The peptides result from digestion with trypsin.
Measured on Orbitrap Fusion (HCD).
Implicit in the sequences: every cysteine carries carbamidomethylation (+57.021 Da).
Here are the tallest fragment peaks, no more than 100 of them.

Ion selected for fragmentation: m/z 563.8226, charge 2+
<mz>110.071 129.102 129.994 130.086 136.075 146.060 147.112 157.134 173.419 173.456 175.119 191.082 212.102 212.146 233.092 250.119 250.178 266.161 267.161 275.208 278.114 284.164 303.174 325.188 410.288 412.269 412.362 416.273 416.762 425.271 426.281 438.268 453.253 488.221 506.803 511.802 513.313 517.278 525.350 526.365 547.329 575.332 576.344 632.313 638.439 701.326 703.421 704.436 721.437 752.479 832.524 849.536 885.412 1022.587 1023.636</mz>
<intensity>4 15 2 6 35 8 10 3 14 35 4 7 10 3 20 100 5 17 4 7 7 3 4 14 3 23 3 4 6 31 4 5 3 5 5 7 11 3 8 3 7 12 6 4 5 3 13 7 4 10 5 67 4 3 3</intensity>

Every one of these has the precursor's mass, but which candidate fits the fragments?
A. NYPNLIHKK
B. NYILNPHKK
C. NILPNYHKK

A = NYPNLIHKK. The b and y ion matches total 10 for A, 7 for B and 6 for C.

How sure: 0.99
Labelled peaks: 110.07 immonium H, 129.10 y(1)-H2O, 130.09 y(1)-NH3, 136.08 immonium Y, 147.11 y(1), 212.10 PN internal, 250.12 a(2), 266.16 HK internal, 275.21 y(2), 278.11 b(2), 325.19 PNL internal, 412.27 y(3), 416.76 y(7)-NH3++, 425.27 y(7)++, 506.80 y(8)++, 525.35 y(4), 575.33 PNLIH internal, 638.44 y(5), 752.48 y(6), 849.54 y(7)